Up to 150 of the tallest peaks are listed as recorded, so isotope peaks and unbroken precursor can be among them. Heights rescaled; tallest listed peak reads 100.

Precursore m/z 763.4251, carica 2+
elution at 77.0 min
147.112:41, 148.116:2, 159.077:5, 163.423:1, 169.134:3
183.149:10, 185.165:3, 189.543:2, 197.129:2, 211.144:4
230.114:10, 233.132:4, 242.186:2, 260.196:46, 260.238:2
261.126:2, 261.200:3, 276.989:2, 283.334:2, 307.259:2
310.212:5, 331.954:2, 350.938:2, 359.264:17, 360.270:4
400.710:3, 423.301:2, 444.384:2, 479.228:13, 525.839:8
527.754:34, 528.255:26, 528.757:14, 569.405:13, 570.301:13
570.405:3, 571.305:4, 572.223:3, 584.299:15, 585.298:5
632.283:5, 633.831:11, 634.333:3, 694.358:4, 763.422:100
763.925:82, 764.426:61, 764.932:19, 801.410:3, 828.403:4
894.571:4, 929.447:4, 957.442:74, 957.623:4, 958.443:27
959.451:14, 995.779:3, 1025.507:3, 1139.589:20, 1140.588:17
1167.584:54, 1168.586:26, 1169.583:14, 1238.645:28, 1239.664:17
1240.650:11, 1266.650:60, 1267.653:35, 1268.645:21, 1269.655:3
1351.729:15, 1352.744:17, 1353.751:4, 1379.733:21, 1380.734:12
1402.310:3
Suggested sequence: TGAMDRPVEPIVIK
Probability: 0.99
Competing matches: nothing close
PTMs: none; Theoretical neutral mass: 1524.8334 Da; Bond coverage: 10 of 13; From protein: Peptidyl-prolyl cis-trans isomerase (B9G79_17425, A0A1Z3NCP2); Organism: Bdellovibrio bacteriovorus; Neutral mass: 1524.836 Da; Stretches of unproven order: T1-G2, M4-D5, P7-V8
Peak labels: [(147.112, "y(1) +K"), (260.196, "y(2) +I"), (359.264, "y(3) +V"), (569.405, "y(5) +PI"), (894.571, "y(8) +PVE"), (525.839, "y(9)++ +R"), (159.077, "b(2) +TG"), (230.114, "b(3) +A"), (632.283, "b(6) +MDR"), (828.403, "b(8) +PV"), (957.442, "b(9) +E"), (479.228, "b(9)++"), (527.754, "b(10)++ +P"), (1167.584, "b(11) +I"), (584.299, "b(11)++"), (1266.650, "b(12) +V"), (633.831, "b(12)++"), (1379.733, "b(13) +I"), (242.186, "y(2)-H2O"), (929.447, "a(9)"), (1139.589, "a(11)"), (763.422, "prec++"), (169.134, "PV-CO internal"), (183.149, "PI-CO internal"), (197.129, "PV internal"), (211.144, "PI internal"), (310.212, "PIV internal"), (423.301, "PIVI internal"), (148.116, "y(1) iso1"), (261.200, "y(2) iso1"), (360.270, "y(3) iso1"), (528.255, "b(10)++ iso1"), (528.757, "b(10)++ iso2"), (570.405, "y(5) iso1"), (634.333, "b(12)++ iso1"), (763.925, "prec++ iso1"), (764.426, "prec++ iso2"), (764.932, "prec++ iso3"), (958.443, "b(9) iso1"), (959.451, "b(9) iso2"), (1140.588, "a(11) iso1"), (1168.586, "b(11) iso1"), (1169.583, "b(11) iso2"), (1267.653, "b(12) iso1"), (1268.645, "b(12) iso2"), (1269.655, "b(12) iso3"), (1380.734, "b(13) iso1")]

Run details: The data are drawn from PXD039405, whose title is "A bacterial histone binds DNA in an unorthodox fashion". Conditions of this sample: organism: Bdellovibrio bacteriovorus; material: cells; extract: whole cell extract; method: Q Exactive, HCD, 120 min gradient. Protein cleavage by trypsin. These are HCD spectra.